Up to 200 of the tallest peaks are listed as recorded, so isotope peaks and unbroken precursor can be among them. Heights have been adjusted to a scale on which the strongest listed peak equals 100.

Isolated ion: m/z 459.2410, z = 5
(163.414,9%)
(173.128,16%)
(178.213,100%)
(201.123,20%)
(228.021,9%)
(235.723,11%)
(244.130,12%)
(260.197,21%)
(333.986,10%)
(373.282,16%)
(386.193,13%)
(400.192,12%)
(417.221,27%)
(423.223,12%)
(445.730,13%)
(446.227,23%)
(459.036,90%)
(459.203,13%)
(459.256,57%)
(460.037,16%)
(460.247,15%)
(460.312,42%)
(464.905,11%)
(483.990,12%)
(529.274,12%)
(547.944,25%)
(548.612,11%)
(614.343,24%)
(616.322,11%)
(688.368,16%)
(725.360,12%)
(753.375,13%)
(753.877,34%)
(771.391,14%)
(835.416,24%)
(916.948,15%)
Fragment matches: y2 (260.197), y3 (373.282), y10++ (614.343), b3 (400.192), b5 (771.391), b5++ (386.193), b11++ (753.877), b12++ (835.416), b13++ (916.948), b5-H2O (753.375)
Proposed peptide: RQDK(+114.04)EFFGLRDYYSLIK
How sure: 99%
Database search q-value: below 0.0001; Residues whose order the peaks leave open: R1-D3, K4-E5, G8-D11, I16-K17

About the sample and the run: The biological material was derived from Homo sapiens. The protein sample was treated with trypsin for digestion. Acquisition: HCD on Orbitrap Fusion Lumos.